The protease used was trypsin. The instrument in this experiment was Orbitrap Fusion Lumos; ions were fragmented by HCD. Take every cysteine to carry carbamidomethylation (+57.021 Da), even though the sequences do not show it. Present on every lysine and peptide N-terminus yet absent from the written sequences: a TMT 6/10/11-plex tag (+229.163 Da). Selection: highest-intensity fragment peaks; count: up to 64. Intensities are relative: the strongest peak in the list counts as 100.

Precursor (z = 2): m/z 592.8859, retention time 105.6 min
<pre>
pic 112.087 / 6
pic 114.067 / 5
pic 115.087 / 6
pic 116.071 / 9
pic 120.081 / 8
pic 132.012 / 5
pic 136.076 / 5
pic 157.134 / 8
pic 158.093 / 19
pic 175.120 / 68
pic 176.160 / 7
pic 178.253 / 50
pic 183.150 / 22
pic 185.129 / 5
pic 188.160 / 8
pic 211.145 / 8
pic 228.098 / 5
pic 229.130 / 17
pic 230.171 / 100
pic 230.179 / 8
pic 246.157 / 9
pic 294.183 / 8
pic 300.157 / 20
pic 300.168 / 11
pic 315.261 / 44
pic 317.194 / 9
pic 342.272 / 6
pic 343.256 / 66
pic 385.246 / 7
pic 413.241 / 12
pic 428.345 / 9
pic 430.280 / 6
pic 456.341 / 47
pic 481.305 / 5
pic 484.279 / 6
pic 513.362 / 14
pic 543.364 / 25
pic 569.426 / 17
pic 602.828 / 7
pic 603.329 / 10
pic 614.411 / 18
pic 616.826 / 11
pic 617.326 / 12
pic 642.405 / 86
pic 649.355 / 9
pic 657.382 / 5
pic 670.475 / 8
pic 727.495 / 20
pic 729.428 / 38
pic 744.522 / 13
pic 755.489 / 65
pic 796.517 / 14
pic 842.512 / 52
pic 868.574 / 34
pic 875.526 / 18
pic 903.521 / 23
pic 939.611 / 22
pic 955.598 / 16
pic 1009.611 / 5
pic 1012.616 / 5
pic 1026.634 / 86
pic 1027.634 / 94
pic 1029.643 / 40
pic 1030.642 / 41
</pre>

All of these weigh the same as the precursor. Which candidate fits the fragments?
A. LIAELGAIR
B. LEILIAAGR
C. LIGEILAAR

Final answer: C, LIGEILAAR. b and y ions matched: 5 for A, 3 for B and 14 for C.

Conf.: 99%
What each peak is:
y1 175.120
y2 246.157
y3 317.194
y4 430.280
y5 543.364
y7 729.428
y8 842.512
b1 343.256
b2 456.341
b3 513.362
b4 642.405
b5 755.489
b6 868.574
b7 939.611
y1-NH3 158.093
y2-NH3 229.130
y3-NH3 300.168
a1 315.261
a2 428.345
a4 614.411
a5 727.495
int(LA-CO) 157.134
int(LA) 185.129
int(IGE) 300.157
int(IGEI) 413.241
R-NH3 immonium 112.087
cleaved tag 230.171